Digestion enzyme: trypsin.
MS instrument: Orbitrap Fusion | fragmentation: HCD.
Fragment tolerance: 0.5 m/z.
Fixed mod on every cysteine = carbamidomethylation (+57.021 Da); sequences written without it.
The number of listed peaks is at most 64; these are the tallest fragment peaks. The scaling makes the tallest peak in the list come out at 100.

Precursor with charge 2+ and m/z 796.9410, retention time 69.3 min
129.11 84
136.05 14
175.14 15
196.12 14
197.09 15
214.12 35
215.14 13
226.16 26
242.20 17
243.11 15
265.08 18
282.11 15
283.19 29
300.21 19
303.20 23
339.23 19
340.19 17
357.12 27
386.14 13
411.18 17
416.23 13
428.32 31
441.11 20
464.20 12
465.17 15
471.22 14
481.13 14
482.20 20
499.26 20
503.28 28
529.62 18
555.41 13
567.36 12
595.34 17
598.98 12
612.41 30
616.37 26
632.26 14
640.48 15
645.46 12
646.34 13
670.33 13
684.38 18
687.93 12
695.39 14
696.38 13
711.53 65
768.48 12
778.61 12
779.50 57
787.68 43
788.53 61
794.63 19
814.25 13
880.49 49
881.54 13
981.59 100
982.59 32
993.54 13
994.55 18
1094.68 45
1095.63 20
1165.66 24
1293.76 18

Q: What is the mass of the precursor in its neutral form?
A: 1591.867 Da, the result of (m/z minus 1.00728) times 2.

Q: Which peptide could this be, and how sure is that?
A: GNKGAALTTYLSLAGR
Certainty: confident
Runners-up: none

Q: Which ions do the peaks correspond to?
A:
m/z 136.05: imm(Y)
m/z 175.14: y1
m/z 214.12: y2-H2O
m/z 282.11: b3-H2O
m/z 283.19: b3-NH3
m/z 300.21: b3
m/z 303.20: y3
m/z 339.23: b4-H2O
m/z 357.12: b4
m/z 411.18: b5-NH3
m/z 416.23: y4
m/z 428.32: b5
m/z 471.22: a6
m/z 482.20: b6-NH3
m/z 499.26: b6
m/z 503.28: y5
m/z 595.34: b7-NH3
m/z 612.41: b7
m/z 616.37: y6
m/z 695.39: b8-H2O
m/z 711.53: y14++
m/z 768.48: y15++
m/z 779.50: y7
m/z 787.68: precursor-H2O++
m/z 880.49: y8
m/z 881.54: y8 M+1
m/z 981.59: y9
m/z 982.59: y9 M+1
m/z 1094.68: y10
m/z 1095.63: y10 M+1
m/z 1165.66: y11
m/z 1293.76: y13

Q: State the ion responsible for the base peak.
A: m/z 981.59 = y9; the last 9 residues (TTYLSLAGR), charge 1+.

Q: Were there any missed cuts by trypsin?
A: 1, on the C-terminal side of K3.

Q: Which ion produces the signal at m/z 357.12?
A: For m/z 357.12, the assignment is b4: the first 4 residues (GNKG), charge 1+.